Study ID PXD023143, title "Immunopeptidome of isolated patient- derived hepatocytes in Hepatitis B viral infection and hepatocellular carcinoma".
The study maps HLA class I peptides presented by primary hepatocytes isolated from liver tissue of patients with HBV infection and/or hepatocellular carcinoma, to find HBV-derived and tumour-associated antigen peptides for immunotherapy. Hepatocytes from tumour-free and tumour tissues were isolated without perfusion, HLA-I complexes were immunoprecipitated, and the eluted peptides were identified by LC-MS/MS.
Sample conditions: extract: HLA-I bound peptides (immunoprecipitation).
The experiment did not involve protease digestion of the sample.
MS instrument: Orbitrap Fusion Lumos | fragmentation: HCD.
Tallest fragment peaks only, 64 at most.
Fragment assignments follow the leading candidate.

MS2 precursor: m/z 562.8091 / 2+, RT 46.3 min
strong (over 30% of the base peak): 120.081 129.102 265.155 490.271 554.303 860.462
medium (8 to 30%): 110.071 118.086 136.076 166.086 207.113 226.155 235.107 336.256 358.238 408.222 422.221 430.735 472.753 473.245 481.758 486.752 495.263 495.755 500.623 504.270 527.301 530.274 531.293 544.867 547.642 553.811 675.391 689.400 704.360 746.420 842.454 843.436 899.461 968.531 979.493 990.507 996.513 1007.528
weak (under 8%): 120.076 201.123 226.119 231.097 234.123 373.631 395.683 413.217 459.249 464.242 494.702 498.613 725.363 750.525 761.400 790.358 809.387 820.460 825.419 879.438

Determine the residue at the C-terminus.
Valine, written V.

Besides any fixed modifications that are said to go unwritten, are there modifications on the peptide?
The answer is no.

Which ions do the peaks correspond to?
860.46 b8+, 120.08 Imm-F, 265.16 y2+, 843.44 b8-NH3+, 504.27 b9++, 495.76 b9-NH3++, 422.22 b8-NH3++, 226.16 b2+, 1007.53 b9+, 996.51 y9+, 430.74 b8++, 746.42 b7+, 207.11 internal SF-CO, 979.49 y9-NH3+, 899.46 y8+, 495.26 b9-H2O++, 235.11 internal SF, 689.40 b6+, 118.09 y1+, 990.51 b9-NH3+, 842.45 b8-H2O+

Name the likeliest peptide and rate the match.
KPKSFTGNFV, probability 99%